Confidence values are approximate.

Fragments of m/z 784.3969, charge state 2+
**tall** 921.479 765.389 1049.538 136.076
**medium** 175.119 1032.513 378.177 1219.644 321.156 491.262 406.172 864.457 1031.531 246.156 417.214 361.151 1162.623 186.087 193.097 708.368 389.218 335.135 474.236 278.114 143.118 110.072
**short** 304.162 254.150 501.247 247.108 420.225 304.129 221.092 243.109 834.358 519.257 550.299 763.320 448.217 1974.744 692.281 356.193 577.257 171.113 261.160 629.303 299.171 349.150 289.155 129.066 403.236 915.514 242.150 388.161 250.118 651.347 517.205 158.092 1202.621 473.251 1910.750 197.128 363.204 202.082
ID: AGGYGIQGVGGTFVER
Confidence: confident
PTMs: none; Calculated monoisotopic mass: 1566.7791 Da; Bonds covered: 13 of 15; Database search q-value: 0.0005; Observed mass: 1566.779 Da
Peak labels: 129.066 = b(2) | 136.076 = immonium Y | 143.118 = int. GI-CO | 158.092 = a(3) | 171.113 = int. GI | 175.119 = y(1) | 186.087 = b(3) | 193.097 = int. GY-CO | 221.092 = int. GY | 242.150 = int. IQ | 278.114 = int. GGY | 299.171 = int. GIQ | 304.162 = y(2) | 321.156 = a(4) | 335.135 = int. GGYG | 349.150 = b(4) | 356.193 = int. GIQG | 378.177 = a(5) | 388.161 = b(5)-H2O | 406.172 = b(5) | 491.262 = a(6) | 501.247 = b(6)-H2O | 519.257 = b(6) | 550.299 = y(4) | 629.303 = b(7)-H2O | 651.347 = y(5) | 708.368 = y(6) | 765.389 = y(7) | 864.457 = y(8) | 921.479 = y(9) | 1031.531 = y(10)-H2O | 1032.513 = y(10)-NH3 | 1049.538 = y(10) | 1162.623 = y(11) | 1202.621 = y(12)-NH3 | 1219.644 = y(12)

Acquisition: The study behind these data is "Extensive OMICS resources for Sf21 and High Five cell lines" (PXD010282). The study covers Spodoptera frugiperda and Trichoplusia ni. Recorded for this sample: strain: Sf21; material: cells; extract: tryptic peptides, high pH reversed-phase prefractionated; method: MaxQuant Andromeda peak list, HCD FTMS. Protein digestion was performed with trypsin. Processing: isotope clusters collapsed and converted to charge 1; other peaks left as measured.